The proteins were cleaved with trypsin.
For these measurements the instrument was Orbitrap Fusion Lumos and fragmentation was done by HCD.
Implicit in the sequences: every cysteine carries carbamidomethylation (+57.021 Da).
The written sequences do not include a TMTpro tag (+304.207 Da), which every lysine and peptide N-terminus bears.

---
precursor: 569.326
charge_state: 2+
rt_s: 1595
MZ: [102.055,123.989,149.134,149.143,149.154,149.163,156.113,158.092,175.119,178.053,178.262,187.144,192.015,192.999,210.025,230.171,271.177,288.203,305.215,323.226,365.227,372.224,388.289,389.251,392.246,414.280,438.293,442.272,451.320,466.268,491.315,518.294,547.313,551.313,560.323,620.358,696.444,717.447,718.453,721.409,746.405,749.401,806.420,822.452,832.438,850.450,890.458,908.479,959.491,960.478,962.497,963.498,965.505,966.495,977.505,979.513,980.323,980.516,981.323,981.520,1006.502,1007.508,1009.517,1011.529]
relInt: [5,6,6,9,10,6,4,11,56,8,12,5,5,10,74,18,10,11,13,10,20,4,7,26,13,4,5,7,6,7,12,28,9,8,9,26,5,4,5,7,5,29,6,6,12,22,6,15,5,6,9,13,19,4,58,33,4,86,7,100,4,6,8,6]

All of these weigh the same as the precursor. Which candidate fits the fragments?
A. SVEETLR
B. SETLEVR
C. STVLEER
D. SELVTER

SVEETLR, listed as A.

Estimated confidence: very strong
Fragment assignments: 175.119 [y1] | 288.203 [y2] | 389.251 [y3] | 518.294 [y4] | 746.405 [y6] | 392.246 [b1] | 491.315 [b2] | 620.358 [b3] | 749.401 [b4] | 850.450 [b5] | 158.092 [y1-NH3] | 271.177 [y2-NH3] | 372.224 [y3-NH3] | 832.438 [b5-H2O] | 721.409 [a4] | 822.452 [a5] | 560.323 [precursor-H2O²⁺] | 102.055 [immonium E] | 305.215 [cleaved tag]